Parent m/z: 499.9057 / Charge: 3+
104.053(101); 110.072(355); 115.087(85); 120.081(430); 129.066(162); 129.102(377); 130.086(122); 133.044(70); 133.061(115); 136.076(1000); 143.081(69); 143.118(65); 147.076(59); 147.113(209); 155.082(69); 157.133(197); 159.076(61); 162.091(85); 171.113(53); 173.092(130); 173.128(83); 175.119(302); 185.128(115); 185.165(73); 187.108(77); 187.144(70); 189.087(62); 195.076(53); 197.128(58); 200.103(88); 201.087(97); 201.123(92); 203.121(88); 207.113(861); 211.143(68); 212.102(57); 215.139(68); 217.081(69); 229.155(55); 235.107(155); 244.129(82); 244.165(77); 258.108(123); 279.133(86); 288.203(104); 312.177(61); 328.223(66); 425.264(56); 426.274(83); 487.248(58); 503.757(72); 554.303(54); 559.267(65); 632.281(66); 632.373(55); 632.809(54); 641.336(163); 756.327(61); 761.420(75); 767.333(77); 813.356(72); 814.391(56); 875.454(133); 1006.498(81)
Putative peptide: YAGAEMNETDLKR - 0.80; or something else - 0.20
Assigned peaks: M immonium = 104.053 | Y immonium = 136.076 | y(1) = 175.119 | AGA internal = 200.103 | a(2) = 207.113 | b(2) = 235.107 | GAE internal = 258.108 | y(8)^2 = 503.757 | y(9)-18^2 = 559.267 | y(5) = 632.373 | y(6) = 761.420 | y(7) = 875.454 | y(8) = 1006.498

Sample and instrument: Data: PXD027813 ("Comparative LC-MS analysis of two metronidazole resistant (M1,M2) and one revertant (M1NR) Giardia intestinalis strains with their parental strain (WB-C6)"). Sample species: Giardia lamblia ATCC 50803. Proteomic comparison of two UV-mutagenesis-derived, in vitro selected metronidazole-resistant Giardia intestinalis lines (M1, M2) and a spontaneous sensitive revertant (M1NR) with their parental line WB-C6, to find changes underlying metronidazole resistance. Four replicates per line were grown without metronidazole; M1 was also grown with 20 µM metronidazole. Sample conditions: material: trophozoite cells; medium: TYI-S-33; strain: WB-C6; genotype: parental, metronidazole sensitive. Enzyme: trypsin. Spectra were recorded on Q Exactive Plus using HCD fragmentation.